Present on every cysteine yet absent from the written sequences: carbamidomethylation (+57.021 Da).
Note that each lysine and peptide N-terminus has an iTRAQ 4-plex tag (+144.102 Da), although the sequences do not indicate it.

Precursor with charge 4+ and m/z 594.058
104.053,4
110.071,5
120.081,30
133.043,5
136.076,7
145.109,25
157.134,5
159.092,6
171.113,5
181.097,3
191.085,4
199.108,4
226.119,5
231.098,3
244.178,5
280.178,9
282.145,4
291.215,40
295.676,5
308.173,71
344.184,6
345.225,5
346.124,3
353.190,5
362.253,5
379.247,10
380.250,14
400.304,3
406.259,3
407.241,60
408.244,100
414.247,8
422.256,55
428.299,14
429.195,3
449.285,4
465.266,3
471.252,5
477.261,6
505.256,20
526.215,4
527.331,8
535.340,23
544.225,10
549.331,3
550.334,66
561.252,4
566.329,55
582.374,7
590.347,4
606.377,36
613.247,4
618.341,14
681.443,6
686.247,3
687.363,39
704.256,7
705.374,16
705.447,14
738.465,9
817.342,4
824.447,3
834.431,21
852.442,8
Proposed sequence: VTCISFPTTEDCIVAIMK
Probability: 0.99
Mods: only the fixed ones; Formula: C98[13C]6H173N23[15N]2O31S3; Theoretical neutral mass: 2372.2033 Da; Share of listed intensity explained: 42%; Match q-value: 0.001; Measured neutral mass: 2372.203 Da; Order not shown by the fragments: P7-I13
Ions assigned:
104.053,4 imm M
110.071,5 n/a
120.081,30 imm F
133.043,5 imm C(cam)
136.076,7 n/a
145.109,25 intact tag
157.134,5 n/a
159.092,6 n/a
171.113,5 n/a
181.097,3 n/a
191.085,4 n/a
199.108,4 n/a
226.119,5 n/a
231.098,3 n/a
244.178,5 b1+
280.178,9 n/a
282.145,4 n/a
291.215,40 y1+
295.676,5 n/a
308.173,71 n/a
344.184,6 n/a
345.225,5 b2+
346.124,3 int TED
353.190,5 n/a
362.253,5 n/a
379.247,10 n/a
380.250,14 n/a
400.304,3 n/a
406.259,3 n/a
407.241,60 n/a
408.244,100 n/a
414.247,8 n/a
422.256,55 y2+
428.299,14 n/a
429.195,3 int PTTE
449.285,4 n/a
465.266,3 n/a
471.252,5 n/a
477.261,6 a3+
505.256,20 b3+
526.215,4 n/a
527.331,8 n/a
535.340,23 y3+
544.225,10 int PTTED
549.331,3 n/a
550.334,66 n/a
561.252,4 n/a
566.329,55 n/a
582.374,7 n/a
590.347,4 a4+
606.377,36 y4+
613.247,4 n/a
618.341,14 b4+
681.443,6 n/a
686.247,3 n/a
687.363,39 b5-H2O+
704.256,7 int PTTEDC
705.374,16 b5+
705.447,14 y5+
738.465,9 n/a
817.342,4 n/a
824.447,3 a6+
834.431,21 b6-H2O+
852.442,8 b6+

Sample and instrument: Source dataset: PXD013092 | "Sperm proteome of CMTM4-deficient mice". The sample is from Mus musculus. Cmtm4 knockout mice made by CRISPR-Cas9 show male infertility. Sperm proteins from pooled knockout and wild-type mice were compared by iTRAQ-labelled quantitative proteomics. Proteolysis: trypsin. Data acquired on Q Exactive.